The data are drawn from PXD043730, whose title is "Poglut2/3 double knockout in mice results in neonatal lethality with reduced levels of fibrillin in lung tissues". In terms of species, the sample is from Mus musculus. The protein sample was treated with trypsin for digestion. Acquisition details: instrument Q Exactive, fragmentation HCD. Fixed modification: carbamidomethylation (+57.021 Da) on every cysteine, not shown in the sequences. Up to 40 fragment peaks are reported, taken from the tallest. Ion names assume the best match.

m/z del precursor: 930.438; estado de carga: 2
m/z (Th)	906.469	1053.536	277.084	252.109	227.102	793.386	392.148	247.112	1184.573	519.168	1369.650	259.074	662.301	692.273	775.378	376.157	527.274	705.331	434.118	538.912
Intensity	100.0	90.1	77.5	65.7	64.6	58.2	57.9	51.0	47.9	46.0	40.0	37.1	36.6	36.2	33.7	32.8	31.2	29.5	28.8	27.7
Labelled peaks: 392.148: y3 +M[+15.9949]EP, 252.109: b2 +HN, 793.386: b7, 906.469: b8 +L, 1053.536: b9 +F, 527.274: b9^2, 1184.573: b10 +M, 1369.650: b12 +GQ, 227.102: y2-H2O, 775.378: b7-H2O, 247.112: internal-VM[+15.9949], 259.074: internal-M[+15.9949]E-H2O, 277.084: internal-M[+15.9949]E, 376.157: internal-VM[+15.9949]E
Putative IDs:
1) HNPTETILFMGQVM[+15.9949]EP [0.90]
Modified residues: oxidation on M14; Formula: C81H126N20O26S2; Backbone bonds with an ion: 7 of 15